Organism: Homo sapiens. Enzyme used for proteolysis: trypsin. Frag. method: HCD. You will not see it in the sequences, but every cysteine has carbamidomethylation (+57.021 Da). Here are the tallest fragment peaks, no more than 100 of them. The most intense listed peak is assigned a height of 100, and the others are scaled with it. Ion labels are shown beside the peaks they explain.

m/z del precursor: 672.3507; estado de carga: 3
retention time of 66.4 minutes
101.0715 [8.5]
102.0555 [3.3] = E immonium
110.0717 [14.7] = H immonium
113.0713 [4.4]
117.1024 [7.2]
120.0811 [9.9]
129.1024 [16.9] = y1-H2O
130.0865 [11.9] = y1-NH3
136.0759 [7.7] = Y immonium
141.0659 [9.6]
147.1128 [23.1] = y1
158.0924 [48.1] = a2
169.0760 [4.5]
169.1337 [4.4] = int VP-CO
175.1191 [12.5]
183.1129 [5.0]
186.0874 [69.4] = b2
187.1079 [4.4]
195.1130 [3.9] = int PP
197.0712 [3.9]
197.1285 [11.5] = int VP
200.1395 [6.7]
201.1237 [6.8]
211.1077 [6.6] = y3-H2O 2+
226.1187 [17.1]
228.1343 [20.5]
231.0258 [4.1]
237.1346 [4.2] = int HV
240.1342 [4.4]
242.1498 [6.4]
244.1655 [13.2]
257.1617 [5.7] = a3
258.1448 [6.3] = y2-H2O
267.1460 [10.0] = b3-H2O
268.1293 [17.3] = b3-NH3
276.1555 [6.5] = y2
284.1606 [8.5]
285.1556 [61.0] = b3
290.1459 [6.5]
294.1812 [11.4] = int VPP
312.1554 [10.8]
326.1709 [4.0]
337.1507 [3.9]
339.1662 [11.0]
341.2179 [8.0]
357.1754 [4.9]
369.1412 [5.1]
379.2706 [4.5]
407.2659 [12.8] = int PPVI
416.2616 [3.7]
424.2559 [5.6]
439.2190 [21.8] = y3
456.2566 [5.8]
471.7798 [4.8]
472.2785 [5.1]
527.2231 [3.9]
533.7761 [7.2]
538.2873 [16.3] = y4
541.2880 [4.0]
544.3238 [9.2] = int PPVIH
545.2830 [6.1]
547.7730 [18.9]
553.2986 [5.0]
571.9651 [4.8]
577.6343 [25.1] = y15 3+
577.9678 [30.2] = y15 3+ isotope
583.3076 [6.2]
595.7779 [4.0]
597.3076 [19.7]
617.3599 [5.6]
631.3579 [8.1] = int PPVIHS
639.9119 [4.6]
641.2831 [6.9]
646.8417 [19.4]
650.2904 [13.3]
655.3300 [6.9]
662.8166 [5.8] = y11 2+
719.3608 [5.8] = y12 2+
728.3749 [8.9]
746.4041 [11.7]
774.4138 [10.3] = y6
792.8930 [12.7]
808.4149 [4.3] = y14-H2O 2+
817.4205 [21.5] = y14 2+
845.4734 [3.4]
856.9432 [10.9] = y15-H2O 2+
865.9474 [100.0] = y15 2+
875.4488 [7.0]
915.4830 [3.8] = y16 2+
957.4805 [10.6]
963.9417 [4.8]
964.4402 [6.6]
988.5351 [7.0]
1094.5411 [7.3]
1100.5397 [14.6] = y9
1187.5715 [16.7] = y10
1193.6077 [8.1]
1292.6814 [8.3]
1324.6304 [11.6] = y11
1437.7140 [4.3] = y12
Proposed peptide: NAVPPVIHSPNDHVVYEK
Certainty: confident
Modified residues: none
Matched intensity: 59%
Bonds covered: 12 of 17
From protein: Interleukin-1 receptor accessory protein (IL1RAP, Q9NPH3)
Protein's organism: Homo sapiens
Neutral mass: 2014.030 Da